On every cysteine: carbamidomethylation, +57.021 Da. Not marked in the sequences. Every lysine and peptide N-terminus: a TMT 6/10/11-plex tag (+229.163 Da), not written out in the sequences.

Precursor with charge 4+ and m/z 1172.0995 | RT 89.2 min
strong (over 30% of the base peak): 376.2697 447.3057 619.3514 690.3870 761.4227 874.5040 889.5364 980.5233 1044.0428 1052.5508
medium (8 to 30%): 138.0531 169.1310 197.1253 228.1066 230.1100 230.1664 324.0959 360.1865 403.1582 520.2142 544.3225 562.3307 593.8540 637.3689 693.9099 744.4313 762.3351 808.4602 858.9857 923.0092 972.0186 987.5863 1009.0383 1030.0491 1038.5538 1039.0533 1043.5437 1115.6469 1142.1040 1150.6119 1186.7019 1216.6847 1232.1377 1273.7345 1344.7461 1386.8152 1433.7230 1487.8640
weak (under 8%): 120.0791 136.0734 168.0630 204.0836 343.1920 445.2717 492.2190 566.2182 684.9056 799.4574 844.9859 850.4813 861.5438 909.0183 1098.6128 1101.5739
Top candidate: SSQKPTVSITQTQDGSPVYCLEFNSQQTQLLAAGDAK
Est. probability: 0.99
Elemental formula: C194[13C]12H333N50[15N]3O68S; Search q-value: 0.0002; Protein's organism: Mus musculus; Measured neutral mass: 4684.369 Da
Peak labels:
ion	m/z
y1+	376.2697
y2+	447.3057
y3+	562.3307
y4+	619.3514
y5+	690.3870
y6+	761.4227
y7+	874.5040
y8+	987.5863
y9+	1115.6469
y10+	1216.6847
y11+	1344.7461
b4+	889.5364
b4++	445.2717
b6++	544.3225
b7+	1186.7019
b7++	593.8540
b8+	1273.7345
b8++	637.3689
b9+	1386.8152
b9++	693.9099
b10+	1487.8640
b10++	744.4313
b11++	808.4602
b12++	858.9857
b13++	923.0092
b14++	980.5233
b15++	1009.0383
b16++	1052.5508
b18++	1150.6119
b19++	1232.1377
y9-NH3+	1098.6128
b9-H2O++	684.9056
b11-H2O++	799.4574
b14-NH3++	972.0186
b16-H2O++	1043.5437
b16-NH3++	1044.0428
b18-NH3++	1142.1040
a4+	861.5438
PV-CO internal	169.1310
PV internal	197.1253
TQ internal	230.1100
YC internal	324.0959
ITQ internal	343.1920
PVY internal	360.1865
CLE internal	403.1582
PVYC internal	520.2142
YCLE internal	566.2182
PVYCLE internal	762.3351
Imm-F	120.0791
Imm-Y	136.0734
tag ion	230.1664

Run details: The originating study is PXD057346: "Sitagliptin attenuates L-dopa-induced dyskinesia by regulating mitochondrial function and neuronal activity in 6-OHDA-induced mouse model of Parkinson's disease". The origin of the sample is Mus musculus. The sample: run type: fraction series; material: striatum; mixed conditions: vehicle + L-dopa and sitagliptin + L-dopa; fraction: fraction 09. Proteins were proteolysed with trypsin. Instrument = Orbitrap Exploris 240; fragmentation = HCD.